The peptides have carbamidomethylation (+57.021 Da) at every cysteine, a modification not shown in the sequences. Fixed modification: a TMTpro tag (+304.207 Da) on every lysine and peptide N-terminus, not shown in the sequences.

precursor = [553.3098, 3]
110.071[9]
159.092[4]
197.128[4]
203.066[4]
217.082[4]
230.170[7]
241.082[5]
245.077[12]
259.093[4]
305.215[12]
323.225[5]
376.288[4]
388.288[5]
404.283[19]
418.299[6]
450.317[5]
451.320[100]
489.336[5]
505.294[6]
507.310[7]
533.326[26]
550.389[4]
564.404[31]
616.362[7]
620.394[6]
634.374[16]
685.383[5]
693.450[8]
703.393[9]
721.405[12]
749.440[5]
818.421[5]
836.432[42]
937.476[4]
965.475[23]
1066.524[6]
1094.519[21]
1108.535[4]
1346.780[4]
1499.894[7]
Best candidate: VETSDEEIK
Posterior probability: 99%
Also possible: n/a
Modified residues: only the fixed ones | Elemental formula: C59[13C]14H122N12[15N]4O26 | Calculated mass: 1656.9067 Da | Precursor mass error: +0.5 ppm | Bond coverage: 8 of 8 | Precursor neutral mass: 1656.908 Da | Residues whose order the peaks leave open: none
Annotated peaks:
internal SD 203.066
internal DE-CO 217.082
internal EE-H2O 241.082
internal DE 245.077
internal EE 259.093
cleaved tag 305.215
a1+ 376.288
b1+ 404.283
y1+ 451.320
b2+ 533.326
y2+ 564.404
b3-H2O+ 616.362
b3+ 634.374
y3+ 693.450
b4-H2O+ 703.393
b4+ 721.405
b5-H2O+ 818.421
b5+ 836.432
a6+ 937.476
b6+ 965.475
a7+ 1066.524
b7+ 1094.519

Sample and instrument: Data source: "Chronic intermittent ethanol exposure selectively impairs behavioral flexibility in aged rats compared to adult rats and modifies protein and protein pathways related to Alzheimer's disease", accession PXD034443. The sample was sourced from Rattus norvegicus. The sample: material: hippocampus; time: young adult (8 weeks old at start); tmt mix: ethanol gavage and water gavage rats; fraction: 11. Cleaved with trypsin. The instrument in this experiment was Q Exactive HF.